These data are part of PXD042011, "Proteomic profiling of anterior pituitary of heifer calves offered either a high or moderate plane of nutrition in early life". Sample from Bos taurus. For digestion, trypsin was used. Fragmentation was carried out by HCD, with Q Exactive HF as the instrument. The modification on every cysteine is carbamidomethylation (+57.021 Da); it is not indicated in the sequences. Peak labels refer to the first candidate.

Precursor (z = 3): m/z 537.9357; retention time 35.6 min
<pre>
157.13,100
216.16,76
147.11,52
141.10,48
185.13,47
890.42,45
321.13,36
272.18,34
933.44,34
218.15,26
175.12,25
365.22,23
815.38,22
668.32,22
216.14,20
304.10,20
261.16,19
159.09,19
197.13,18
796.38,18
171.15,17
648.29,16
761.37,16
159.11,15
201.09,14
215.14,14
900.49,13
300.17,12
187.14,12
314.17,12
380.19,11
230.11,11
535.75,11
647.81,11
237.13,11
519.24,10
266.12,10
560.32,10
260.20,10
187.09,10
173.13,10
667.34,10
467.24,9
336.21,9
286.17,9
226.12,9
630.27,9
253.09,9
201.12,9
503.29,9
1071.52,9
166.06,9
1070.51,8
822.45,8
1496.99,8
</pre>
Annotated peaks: 159.09 = Imm-W; 175.12 = y1; 272.18 = a2; 300.17 = b2; 535.75 = y8(2+); 647.81 = y10-H2O(2+); 667.34 = y5; 796.38 = y6; 933.44 = y7; 1070.51 = y8; 1071.52 = y8 13C
Likeliest peptide: LWELHHETEVYR [99%]
PTMs: none; Elemental formula: C74H106N20O21; Theoretical neutral mass: 1610.7841 Da; Intensity explained: 17%; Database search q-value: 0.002; Order taken from the database: L1-W2, E3-L4, T8-Y11
Looks chimeric with: AIEIEEENK, charge 2, m/z 537.77; its peaks: 147.11 = y1; 185.13 = b2; 261.16 = y2; 314.17 = b3; 519.24 = y4; 648.29 = y5; 761.37 = y6